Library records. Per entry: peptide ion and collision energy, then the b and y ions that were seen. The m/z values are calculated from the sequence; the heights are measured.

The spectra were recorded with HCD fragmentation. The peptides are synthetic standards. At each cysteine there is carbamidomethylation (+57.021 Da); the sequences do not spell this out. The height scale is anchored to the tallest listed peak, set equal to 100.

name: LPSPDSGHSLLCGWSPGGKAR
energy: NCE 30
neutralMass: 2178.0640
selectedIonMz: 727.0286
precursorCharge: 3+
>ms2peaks
{175.119, 9} = y1
{211.144, 26} = b2
{293.177, 35} = y6++
{298.176, 21} = b3
{336.693, 15} = y7++
{431.272, 6} = y4
{439.704, 24} = b9++
{458.243, 9} = y9++
{488.294, 9} = y5
{496.246, 18} = b10++
{538.259, 18} = y10++
{552.788, 9} = b11++
{585.347, 100} = y6
{594.801, 6} = y11++
{632.803, 12} = b12++
{661.314, 12} = b13++
{672.379, 59} = y7
{694.859, 12} = y13++
{754.354, 6} = b14++
{763.388, 6} = y14++
{791.368, 6} = b8
{797.870, 9} = b15++
{835.415, 21} = y16++
{858.458, 15} = y8
{878.400, 9} = b9
{892.928, 6} = y17++
{915.480, 38} = y9
{941.455, 94} = y18++
{984.971, 68} = y19++
{991.484, 15} = b10
{1002.983, 3} = b20++
{1033.497, 26} = y20++
{1075.510, 38} = y10
{1104.568, 9} = b11
{1188.594, 12} = y11
{1321.620, 6} = b13
{1388.710, 9} = y13
$$$$

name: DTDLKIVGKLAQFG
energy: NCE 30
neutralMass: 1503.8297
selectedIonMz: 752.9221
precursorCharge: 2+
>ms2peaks
{217.082, 12} = b2
{223.108, 20} = y2
{332.109, 100} = b3
{351.166, 14} = y3
{410.240, 2} = y8++
{422.203, 3} = y4
{445.193, 39} = b4
{485.782, 3} = b9++
{530.829, 12} = y10++
{535.287, 5} = y5
{542.324, 4} = b10++
{573.288, 10} = b5
{577.843, 5} = b11++
{587.371, 14} = y11++
{641.872, 13} = b12++
{644.885, 6} = y12++
{663.382, 7} = y6
{686.372, 42} = b6
{695.409, 12} = y13++
{715.406, 9} = b13++
{720.404, 42} = y7
{785.440, 30} = b7
{819.472, 41} = y8
{842.462, 7} = b8
{932.556, 36} = y9
{970.557, 8} = b9
{1060.651, 21} = y10
{1083.641, 7} = b10
{1154.678, 12} = b11
{1173.735, 1} = y11
{1282.737, 4} = b12
{1288.762, 1} = y12
$$$$

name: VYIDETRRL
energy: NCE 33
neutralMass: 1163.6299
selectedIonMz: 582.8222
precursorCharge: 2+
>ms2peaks
{263.139, 65} = b2
{288.203, 8} = y2
{337.701, 100} = y5++
{395.214, 19} = y6++
{451.756, 17} = y7++
{517.275, 20} = b8++
{533.288, 30} = y8++
{545.352, 8} = y4
{674.394, 10} = y5
{789.421, 9} = y6
{877.441, 11} = b7
{902.505, 19} = y7
$$$$

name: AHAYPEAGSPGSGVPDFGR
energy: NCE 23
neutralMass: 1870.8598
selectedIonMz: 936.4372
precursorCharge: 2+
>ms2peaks
{209.103, 33} = b2
{232.140, 3} = y2
{280.140, 61} = b3
{379.209, 31} = y3
{443.204, 100} = b4
{591.289, 46} = y5
{715.339, 19} = y15++
{740.336, 17} = b7
{796.871, 15} = y16++
{797.358, 13} = b8
{832.389, 16} = y17++
{884.390, 26} = b9
{988.485, 33} = y10
{1075.517, 4} = y11
{1132.538, 16} = y12
{1203.575, 10} = y13
{1281.586, 28} = b14
{1429.671, 95} = y15
{1493.666, 10} = b16
{1592.734, 12} = y16
{1663.771, 11} = y17
$$$$

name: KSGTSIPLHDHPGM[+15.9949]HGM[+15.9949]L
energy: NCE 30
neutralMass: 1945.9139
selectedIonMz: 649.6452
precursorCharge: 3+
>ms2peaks
{132.102, 7} = y1
{216.134, 26} = b2
{279.137, 26} = y2
{336.159, 26} = y3
{387.667, 11} = y7++
{456.197, 22} = y8++
{461.261, 19} = b9++
{473.218, 22} = y4
{513.710, 15} = y9++
{518.775, 52} = b10++
{574.320, 56} = b6
{582.240, 22} = y10++
{587.304, 67} = b11++
{664.341, 11} = b13++
{677.275, 11} = y6
{687.308, 85} = y12++
{737.859, 19} = b14++
{743.850, 11} = y13++
{774.327, 70} = y7
{784.456, 26} = b8
{787.366, 11} = y14++
{806.388, 33} = b15++
{834.899, 48} = b16++
{837.890, 11} = y15++
{866.401, 41} = y16++
{909.917, 100} = y17++
{911.386, 22} = y8
{921.515, 11} = b9
{1026.413, 11} = y9
{1036.542, 26} = b10
{1163.472, 7} = y10
{1173.601, 4} = b11
{1373.609, 15} = y12
$$$$

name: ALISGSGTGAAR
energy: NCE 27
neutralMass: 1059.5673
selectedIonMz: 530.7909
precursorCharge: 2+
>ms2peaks
{185.128, 35} = b2
{298.213, 12} = b3
{374.215, 4} = y4
{382.188, 1} = y9++
{385.245, 6} = b4
{438.730, 21} = y10++
{475.262, 3} = y5
{495.272, 1} = y11++
{532.284, 12} = y6
{619.316, 11} = y7
{676.337, 39} = y8
{763.369, 100} = y9
{876.453, 32} = y10
$$$$